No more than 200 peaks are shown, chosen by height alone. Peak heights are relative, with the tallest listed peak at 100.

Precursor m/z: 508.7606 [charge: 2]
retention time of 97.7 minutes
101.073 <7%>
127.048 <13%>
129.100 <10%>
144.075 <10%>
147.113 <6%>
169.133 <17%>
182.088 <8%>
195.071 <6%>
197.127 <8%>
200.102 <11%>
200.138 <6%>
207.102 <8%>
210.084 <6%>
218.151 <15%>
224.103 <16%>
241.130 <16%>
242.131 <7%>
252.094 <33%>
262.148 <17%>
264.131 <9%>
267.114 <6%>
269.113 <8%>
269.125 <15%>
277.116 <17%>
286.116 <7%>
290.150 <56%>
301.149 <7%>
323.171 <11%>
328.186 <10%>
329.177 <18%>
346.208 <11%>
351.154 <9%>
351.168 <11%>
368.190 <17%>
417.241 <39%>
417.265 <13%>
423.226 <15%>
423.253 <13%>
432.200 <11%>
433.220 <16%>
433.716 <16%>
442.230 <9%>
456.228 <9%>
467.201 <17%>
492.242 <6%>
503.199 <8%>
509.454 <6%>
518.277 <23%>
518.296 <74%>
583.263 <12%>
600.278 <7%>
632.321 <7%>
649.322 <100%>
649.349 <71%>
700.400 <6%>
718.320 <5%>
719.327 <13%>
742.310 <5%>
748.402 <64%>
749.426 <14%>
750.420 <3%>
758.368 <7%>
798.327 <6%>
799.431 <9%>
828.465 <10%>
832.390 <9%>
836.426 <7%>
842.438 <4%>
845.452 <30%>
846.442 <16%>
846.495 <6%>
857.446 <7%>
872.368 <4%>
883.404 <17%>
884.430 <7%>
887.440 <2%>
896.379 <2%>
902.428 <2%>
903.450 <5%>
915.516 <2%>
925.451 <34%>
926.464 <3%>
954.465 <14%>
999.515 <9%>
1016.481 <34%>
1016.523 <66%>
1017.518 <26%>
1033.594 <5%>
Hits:
  [+57.0215]-NPVMTAQAK (prob. 80%)
Measured neutral mass: 1015.507 Da
What each peak is:
649.322: y6
518.296: y5
1016.523: prec
748.402: y7
417.241: y4
252.094: b2-NH3
845.452: y8
1017.518: prec isotope
329.177: y3-NH3
368.190: b3
241.130: a2
423.226: y8^2
269.125: b2
218.151: y2
583.263: b5-NH3
351.168: b3-NH3
346.208: y3
129.100: y1-H2O
144.075: a1
301.149: internal-TAQ
600.278: b5
147.113: y1
200.138: y2-H2O

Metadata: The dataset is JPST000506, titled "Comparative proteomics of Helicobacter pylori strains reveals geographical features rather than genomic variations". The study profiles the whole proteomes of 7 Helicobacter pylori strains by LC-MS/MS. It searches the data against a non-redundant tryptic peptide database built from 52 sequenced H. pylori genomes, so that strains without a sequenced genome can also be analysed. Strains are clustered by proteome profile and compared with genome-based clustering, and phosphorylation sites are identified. Sample details: organism: Helicobacter pylori. Enzyme: trypsin.